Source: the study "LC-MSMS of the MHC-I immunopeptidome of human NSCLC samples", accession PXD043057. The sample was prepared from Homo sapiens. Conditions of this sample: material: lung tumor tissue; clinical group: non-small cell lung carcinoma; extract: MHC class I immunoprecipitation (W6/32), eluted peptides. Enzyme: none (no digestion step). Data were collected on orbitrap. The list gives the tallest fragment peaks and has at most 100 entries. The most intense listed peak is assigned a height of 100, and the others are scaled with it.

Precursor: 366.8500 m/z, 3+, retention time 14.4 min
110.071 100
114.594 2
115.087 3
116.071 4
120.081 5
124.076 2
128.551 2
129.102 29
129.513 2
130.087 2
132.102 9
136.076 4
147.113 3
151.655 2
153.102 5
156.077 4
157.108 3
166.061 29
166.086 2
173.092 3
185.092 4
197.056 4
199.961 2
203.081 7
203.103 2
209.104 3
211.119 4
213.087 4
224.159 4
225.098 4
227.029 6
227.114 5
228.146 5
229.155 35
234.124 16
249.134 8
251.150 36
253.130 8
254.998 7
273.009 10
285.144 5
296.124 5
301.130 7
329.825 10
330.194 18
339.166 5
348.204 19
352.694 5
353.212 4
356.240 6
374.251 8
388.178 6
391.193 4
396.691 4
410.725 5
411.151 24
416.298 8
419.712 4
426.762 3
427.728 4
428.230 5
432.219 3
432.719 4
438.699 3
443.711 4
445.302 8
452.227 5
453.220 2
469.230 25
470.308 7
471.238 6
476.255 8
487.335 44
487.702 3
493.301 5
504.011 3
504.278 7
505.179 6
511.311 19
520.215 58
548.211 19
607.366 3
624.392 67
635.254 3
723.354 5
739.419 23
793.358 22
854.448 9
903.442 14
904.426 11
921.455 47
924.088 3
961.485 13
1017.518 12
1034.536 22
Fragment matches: 132.102 -> y1 +I | 416.298 -> y3 +RK | 487.335 -> y4 +A | 624.392 -> y5 +H | 739.419 -> y6 +D | 854.448 -> y7 +D | 427.728 -> y7++ | 476.255 -> y8++ +P | 470.308 -> y4-NH3 | 607.366 -> y5-NH3 | 296.124 -> b3-CH4SO | 411.151 -> b4-CH4SO | 548.211 -> b5-CH4SO | 903.442 -> b8-CH4SO | 356.240 -> internal ARK | 493.301 -> internal HARK | 110.071 -> immonium H
Top candidate: M(+15.99)PDDHARKI
How sure: confident, 99%
Alternatives: none
PTMs: oxidation on M1
Explained intensity: 34%
Bonds covered: 7 of 8
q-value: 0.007
Source protein: Tetratricopeptide repeat protein 17 (TTC17, Q96AE7)
Residues: 580-588
Taxon: Homo sapiens